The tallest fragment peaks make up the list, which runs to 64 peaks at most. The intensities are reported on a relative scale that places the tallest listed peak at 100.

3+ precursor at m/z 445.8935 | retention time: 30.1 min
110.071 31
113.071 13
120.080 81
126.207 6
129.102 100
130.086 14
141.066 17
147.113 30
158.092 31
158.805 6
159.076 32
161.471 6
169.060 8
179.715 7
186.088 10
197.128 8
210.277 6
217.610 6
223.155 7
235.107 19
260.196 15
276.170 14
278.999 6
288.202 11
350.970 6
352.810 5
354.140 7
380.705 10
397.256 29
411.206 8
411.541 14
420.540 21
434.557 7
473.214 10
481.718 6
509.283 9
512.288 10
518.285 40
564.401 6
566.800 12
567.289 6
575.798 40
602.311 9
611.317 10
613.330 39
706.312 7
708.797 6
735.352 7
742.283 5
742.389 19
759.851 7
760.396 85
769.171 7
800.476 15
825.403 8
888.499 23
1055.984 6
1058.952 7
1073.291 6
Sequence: NAN(+0.98)FKFTDHLK [0.99]
Modifications: deamidation on N3 | Chemical formula: C61H90N16O18 | Monoisotopic mass: 1334.6619 Da | Precursor mass error: -2.4 ppm | Cleavages seen: 10 of 10 | Order not fixed by the main ion series: none
Peak annotations: 110.07 (H immonium) | 120.08 (F immonium) | 129.10 (y1-18) | 130.09 (y1-17) | 147.11 (y1) | 158.09 (a2) | 169.06 (b2-17) | 186.09 (b2) | 260.20 (y2) | 276.17 (internal FK) | 354.14 (internal TDH) | 380.71 (y6(2+)) | 397.26 (y3) | 509.28 (y8-18(2+)) | 512.29 (y4) | 518.29 (y8(2+)) | 566.80 (y9-18(2+)) | 567.29 (y9-17(2+)) | 575.80 (y9(2+)) | 602.31 (y10-18(2+)) | 611.32 (y10(2+)) | 613.33 (y5) | 706.31 (b6-17) | 742.39 (y6-18) | 760.40 (y6) | 888.50 (y7)

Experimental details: The sample was obtained from Homo sapiens. For digestion, trypsin was used. Which fragmentation method? HCD.